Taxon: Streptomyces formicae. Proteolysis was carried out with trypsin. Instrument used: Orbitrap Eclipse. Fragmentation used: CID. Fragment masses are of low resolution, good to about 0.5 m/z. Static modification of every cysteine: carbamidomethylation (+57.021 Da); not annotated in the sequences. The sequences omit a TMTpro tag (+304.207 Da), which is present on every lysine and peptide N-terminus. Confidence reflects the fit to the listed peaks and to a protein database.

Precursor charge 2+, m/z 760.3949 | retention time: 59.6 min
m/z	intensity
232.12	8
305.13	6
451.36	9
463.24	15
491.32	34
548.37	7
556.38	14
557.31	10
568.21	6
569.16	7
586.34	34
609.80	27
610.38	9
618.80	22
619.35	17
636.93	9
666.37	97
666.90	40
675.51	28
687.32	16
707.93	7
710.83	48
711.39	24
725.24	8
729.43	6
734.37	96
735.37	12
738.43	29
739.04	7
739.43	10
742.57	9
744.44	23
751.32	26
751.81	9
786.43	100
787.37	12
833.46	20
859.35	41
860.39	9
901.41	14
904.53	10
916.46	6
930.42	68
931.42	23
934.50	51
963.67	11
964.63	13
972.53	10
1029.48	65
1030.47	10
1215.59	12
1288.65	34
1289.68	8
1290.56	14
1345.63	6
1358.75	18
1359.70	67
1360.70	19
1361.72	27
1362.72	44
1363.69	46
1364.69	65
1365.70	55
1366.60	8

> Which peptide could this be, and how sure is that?
WGADVTPGAEGR
Confidence: 99%
Close rivals: none

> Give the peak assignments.
y8 (786.43); b4 (734.37); y11 (1029.48); b6 (934.50); b10 (1288.65); b1 (491.32); y6 (586.34); precursor-H2O 2+ (751.32); b5 (833.46); b3 (619.35); y7 (687.32); a1 (463.24); y9 (901.41); y8 isotope (787.37); b4 isotope (735.37); y11 isotope (1030.47); y10 (972.53); y9 2+ (451.36); b10 isotope (1289.68); y2 (232.12); b2 (548.37); y6-NH3 (569.16); b11 (1345.63); y6-H2O (568.21); b6-H2O (916.46)